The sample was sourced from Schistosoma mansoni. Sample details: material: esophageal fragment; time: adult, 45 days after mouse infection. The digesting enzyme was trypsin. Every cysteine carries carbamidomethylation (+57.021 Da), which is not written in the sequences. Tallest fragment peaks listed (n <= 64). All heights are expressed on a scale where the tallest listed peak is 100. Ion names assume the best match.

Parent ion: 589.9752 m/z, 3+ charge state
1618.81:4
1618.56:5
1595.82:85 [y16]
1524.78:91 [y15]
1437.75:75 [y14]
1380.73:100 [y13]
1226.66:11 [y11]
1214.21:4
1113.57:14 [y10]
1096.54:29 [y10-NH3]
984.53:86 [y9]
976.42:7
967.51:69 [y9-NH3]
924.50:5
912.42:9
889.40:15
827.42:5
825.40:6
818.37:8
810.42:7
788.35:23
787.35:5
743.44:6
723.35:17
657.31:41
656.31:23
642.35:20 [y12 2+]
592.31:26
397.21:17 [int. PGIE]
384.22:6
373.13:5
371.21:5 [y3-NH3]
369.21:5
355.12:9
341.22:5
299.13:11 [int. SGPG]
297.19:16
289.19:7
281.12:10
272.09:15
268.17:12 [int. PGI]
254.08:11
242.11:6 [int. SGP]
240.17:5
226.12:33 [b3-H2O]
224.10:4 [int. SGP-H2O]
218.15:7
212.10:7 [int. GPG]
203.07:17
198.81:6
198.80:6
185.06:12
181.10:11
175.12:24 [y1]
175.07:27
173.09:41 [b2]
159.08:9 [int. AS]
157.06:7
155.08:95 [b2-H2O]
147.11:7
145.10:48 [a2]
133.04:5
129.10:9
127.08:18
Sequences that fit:
1. ATASGPGIEPTGNQVGRR | 99%
PTMs: none | Formula: C72H122N26O26 | Mass error: +0.8 ppm | Precursor neutral mass: 1766.904 Da | Stretches of unproven order: A1-T2, P10-R17